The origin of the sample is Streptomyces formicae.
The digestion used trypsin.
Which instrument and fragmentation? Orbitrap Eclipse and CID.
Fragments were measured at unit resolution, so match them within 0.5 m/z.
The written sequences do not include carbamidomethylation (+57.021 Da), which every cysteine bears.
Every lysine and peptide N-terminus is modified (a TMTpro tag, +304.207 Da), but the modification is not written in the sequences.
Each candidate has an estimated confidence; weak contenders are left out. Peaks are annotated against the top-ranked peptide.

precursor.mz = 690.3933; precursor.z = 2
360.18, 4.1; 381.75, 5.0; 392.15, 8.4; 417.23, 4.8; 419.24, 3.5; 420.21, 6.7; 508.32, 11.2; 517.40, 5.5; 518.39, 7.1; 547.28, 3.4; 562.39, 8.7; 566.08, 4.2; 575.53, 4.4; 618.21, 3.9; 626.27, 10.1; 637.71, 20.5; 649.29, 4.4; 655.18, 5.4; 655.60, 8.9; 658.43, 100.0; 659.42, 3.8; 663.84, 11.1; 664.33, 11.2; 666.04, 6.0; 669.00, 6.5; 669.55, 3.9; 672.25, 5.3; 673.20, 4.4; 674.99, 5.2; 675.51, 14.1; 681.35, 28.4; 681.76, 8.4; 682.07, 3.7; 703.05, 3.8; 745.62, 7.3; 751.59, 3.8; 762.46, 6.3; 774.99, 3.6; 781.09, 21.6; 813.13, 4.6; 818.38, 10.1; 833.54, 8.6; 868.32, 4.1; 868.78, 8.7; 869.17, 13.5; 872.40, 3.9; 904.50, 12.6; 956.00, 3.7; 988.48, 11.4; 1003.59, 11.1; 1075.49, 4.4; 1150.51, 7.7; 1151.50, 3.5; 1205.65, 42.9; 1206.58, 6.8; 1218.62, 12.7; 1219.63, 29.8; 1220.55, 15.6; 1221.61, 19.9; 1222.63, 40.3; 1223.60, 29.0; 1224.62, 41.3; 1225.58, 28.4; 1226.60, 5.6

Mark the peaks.
547.28: y5, 618.21: y6, 818.38: y8, 988.48: y10, 392.15: b1, 562.39: b3, 649.29: b4, 762.46: b5, 833.54: b6, 904.50: b7, 1003.59: b8, 1205.65: b10, 360.18: y3-NH3, 681.35: parent-H2O++, 1206.58: b10 M+1

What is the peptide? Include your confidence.
  SGLSIAAVSDR | 99%

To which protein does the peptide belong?
HTH cro/C1-type domain-containing protein (KY5_4912, A0A291QDP2), residues 29 to 39 (not unique: other genes encoding it, 1).

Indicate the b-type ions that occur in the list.
b1, b3, b4, b5, b6, b7, b8 and b10.

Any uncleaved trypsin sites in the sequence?
Missed sites: 0.